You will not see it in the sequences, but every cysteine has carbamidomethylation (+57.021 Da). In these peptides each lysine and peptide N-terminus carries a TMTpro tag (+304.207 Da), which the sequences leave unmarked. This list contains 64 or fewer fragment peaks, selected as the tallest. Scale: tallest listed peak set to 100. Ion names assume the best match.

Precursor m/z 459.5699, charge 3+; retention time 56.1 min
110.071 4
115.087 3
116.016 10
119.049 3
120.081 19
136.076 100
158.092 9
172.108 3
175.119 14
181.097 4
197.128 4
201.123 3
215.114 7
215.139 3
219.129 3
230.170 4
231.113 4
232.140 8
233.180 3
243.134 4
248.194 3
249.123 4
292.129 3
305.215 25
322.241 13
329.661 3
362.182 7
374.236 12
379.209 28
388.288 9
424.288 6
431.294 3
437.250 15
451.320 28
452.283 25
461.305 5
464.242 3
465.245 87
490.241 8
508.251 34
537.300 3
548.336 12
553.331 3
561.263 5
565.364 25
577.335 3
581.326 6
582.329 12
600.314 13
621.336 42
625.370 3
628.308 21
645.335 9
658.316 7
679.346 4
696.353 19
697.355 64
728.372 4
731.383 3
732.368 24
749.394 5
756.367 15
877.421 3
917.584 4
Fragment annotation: y1 (175.119), y2 (232.140), y3 (379.209), y4 (508.251), y5 (621.336), y6 (749.394), b1 (465.245), b2 (628.308), b3 (756.367), y1-NH3 (158.092), y2-NH3 (215.114), y3-NH3 (362.182), y4-H2O (490.241), y6-H2O (731.383), y6-NH3 (732.368), a1 (437.250), a2 (600.314), a3 (728.372), LE-CO internal (215.139), LE internal (243.134), YQ internal (292.129), imm. F (120.081), imm. Y (136.076), cleaved tag (305.215)
Suggested sequence: CYQLEFGR - very high
Molecular formula: C55[13C]7H94N14[15N]2O17S
Mass error: -0.0 ppm
Precursor neutral mass: 1375.688 Da
Order not shown by the fragments: none

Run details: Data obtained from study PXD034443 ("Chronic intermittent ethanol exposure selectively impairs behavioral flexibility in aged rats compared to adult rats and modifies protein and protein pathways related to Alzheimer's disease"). The sample was taken from Rattus norvegicus. Sample conditions: material: hippocampus; time: aged (70 weeks old at start); tmt mix: ethanol gavage and water gavage rats; fraction: 2. Proteolysis: trypsin. Instrument = Q Exactive HF.